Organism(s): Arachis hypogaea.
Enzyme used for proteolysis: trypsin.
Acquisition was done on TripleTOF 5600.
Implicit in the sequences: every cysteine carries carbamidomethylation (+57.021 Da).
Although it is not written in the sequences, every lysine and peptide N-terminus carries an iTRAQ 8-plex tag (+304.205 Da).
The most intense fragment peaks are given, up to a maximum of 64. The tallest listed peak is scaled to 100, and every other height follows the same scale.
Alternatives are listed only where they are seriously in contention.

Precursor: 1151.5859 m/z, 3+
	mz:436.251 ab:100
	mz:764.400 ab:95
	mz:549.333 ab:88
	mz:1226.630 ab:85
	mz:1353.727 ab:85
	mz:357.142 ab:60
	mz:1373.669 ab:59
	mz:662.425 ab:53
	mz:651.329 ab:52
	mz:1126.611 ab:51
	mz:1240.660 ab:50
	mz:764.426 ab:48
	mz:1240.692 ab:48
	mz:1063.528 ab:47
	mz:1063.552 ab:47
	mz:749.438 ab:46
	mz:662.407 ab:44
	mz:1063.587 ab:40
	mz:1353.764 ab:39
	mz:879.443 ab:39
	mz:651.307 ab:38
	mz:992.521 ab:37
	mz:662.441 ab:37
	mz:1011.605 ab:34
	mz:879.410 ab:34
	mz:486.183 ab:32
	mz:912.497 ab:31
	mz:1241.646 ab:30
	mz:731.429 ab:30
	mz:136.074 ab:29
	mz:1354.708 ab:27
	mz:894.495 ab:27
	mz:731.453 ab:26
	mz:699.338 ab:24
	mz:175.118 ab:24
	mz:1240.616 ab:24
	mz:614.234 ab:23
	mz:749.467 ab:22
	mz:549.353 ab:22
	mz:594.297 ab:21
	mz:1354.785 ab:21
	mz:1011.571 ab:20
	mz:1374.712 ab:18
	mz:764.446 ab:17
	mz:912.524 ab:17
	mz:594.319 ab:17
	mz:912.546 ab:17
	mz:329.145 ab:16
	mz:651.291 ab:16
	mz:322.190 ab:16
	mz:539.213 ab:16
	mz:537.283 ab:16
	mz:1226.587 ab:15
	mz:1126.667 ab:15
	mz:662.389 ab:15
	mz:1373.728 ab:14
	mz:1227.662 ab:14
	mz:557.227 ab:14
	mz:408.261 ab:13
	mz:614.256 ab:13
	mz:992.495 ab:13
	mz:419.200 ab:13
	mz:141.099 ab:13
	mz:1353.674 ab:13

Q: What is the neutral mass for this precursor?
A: 3451.736 Da = 3 × (m/z − 1.00728).

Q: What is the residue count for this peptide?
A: The peptide is 29 residues long.

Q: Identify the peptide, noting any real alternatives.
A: MLISYVDNLPSGDEAGLFYALDLGGTNFR (secure)

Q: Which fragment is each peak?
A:
136.074: imm(Y)
175.118: y1
322.190: y2
329.145: internal VDN
357.142: internal PSGD
408.261: a1
419.200: y3-NH3
436.251: b1
486.183: internal PSGDE
537.283: y4
549.333: b2
594.297: y5
651.329: y6
662.425: b3
731.453: b4-H2O
749.467: b4
764.400: y7
879.443: y8
894.495: b5-H2O
912.524: b5
992.521: y9
1011.571: b6
1063.552: y10
1126.611: b7
1226.630: y11
1240.660: b8
1353.727: b9
1373.669: y12

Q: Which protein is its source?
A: Phosphotransferase (Ahy_A03g014503, A0A445DXW4), residues 128 to 156 (shared; other genes: 1).